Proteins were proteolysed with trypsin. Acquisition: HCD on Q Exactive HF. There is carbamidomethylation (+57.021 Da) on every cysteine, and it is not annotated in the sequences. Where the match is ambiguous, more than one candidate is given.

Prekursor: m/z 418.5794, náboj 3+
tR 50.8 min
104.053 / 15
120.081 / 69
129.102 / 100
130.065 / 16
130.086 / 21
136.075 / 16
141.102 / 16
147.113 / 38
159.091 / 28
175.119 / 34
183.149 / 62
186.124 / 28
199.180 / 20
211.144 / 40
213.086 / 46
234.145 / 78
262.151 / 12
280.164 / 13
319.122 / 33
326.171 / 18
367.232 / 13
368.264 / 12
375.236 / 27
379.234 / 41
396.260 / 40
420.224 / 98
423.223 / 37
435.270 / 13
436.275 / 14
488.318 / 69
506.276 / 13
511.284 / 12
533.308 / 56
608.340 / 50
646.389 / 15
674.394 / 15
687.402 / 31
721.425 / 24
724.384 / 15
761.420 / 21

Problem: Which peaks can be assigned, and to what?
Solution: y1 at 147.11, y2 at 234.15, y3 at 420.22, y4 at 533.31, y5 at 646.39, y6 at 761.42, b2 at 186.12, b4 at 396.26, b6 at 608.34, b7 at 721.43, y1-H2O at 129.10, y1-NH3 at 130.09, b4-NH3 at 379.23, a4 at 368.26, internal-PI-CO at 183.15, internal-PI at 211.14, internal-PD at 213.09, internal-IPD at 326.17, internal-PIPD at 423.22, imm. W at 159.09

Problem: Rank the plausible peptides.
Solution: GKPIPDIIWSK
Probability: 99%

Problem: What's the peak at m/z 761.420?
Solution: Ion y6 is the peak at m/z 761.420: the last 6 residues (DIIWSK), charge 1+.

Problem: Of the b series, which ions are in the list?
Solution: b2, b4, b6 and b7.